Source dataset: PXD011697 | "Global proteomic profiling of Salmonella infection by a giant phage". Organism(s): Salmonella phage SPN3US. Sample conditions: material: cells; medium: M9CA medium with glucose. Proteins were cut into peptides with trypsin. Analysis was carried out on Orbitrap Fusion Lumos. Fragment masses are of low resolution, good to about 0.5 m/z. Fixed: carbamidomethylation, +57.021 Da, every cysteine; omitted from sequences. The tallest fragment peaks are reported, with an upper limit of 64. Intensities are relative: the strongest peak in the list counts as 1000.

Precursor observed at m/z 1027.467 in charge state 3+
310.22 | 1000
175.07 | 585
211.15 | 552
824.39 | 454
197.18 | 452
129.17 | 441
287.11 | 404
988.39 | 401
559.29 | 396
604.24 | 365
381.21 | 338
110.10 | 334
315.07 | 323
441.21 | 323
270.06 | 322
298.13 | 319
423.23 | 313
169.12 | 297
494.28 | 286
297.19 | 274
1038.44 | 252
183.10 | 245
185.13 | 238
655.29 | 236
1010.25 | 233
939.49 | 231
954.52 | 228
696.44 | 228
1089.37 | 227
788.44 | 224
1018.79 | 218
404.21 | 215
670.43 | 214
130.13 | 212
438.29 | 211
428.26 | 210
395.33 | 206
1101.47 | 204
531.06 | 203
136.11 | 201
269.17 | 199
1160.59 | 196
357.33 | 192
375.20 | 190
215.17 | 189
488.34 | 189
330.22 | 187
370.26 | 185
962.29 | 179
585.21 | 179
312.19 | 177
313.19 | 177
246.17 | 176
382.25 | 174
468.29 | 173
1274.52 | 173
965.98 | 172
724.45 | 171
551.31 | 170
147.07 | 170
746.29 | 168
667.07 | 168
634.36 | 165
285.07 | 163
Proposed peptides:
#1 QWVNM(+15.99)QDDYHCIYCIVDQHAITVR, 0.90
Intensity explained: 22%; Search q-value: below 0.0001; Observed mass: 3079.379 Da
Labelled peaks:
- 175.07: y(1)
- 824.39: y(7)
- 287.11: a(2)
- 559.29: y(5)
- 110.10: imm. H
- 315.07: b(2)
- 1038.44: y(9)
- 939.49: y(8)
- 696.44: y(6)
- 136.11: imm. Y
- 375.20: y(3)
- 488.34: y(4)